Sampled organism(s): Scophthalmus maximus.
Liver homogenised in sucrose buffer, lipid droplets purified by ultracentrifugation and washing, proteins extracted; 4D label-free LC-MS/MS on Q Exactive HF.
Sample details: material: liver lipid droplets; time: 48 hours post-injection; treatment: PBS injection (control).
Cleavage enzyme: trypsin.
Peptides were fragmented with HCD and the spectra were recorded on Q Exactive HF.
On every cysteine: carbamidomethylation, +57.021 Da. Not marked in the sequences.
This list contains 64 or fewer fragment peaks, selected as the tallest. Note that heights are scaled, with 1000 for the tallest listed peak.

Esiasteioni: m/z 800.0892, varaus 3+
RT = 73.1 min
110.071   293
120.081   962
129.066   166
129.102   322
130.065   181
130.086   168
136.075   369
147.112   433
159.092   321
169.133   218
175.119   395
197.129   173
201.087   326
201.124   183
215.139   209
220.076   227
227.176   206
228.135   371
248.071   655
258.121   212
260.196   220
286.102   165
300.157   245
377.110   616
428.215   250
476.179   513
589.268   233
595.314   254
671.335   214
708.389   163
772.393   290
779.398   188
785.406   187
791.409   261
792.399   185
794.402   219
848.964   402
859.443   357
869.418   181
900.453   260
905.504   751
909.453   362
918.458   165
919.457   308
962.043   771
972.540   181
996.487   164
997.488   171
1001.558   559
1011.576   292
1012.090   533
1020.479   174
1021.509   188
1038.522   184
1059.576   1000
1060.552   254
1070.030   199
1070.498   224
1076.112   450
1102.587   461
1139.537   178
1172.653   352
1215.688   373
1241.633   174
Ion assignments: 147.112 is y1; 260.196 is y2; 1001.558 is y9; 1102.587 is y10; 1215.688 is y11; 848.964 is y16^2; 905.504 is y17^2; 962.043 is y18^2; 1011.576 is y19^2; 1076.112 is y20^2; 248.071 is b2; 377.110 is b3; 476.179 is b4; 589.268 is b5; 1070.498 is b10; 1070.030 is b20^2; 129.102 is y1-H2O; 130.086 is y1-NH3; 220.076 is a2; 794.402 is precursor-NH3^3; 300.157 is internal TPT; 110.071 is immonium H
Best candidate: SCEVIIGSSHLLTPTSLLDDIK 99%
Modified residues: only the fixed ones; Molecular formula: C104H176N26O36S; Calculated monoisotopic mass: 2397.2461 Da; Error: -0.1 ppm; Cleavages seen: 11 of 21; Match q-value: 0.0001; Residues whose order the peaks leave open: S1-C2, G7-H10, P14-D20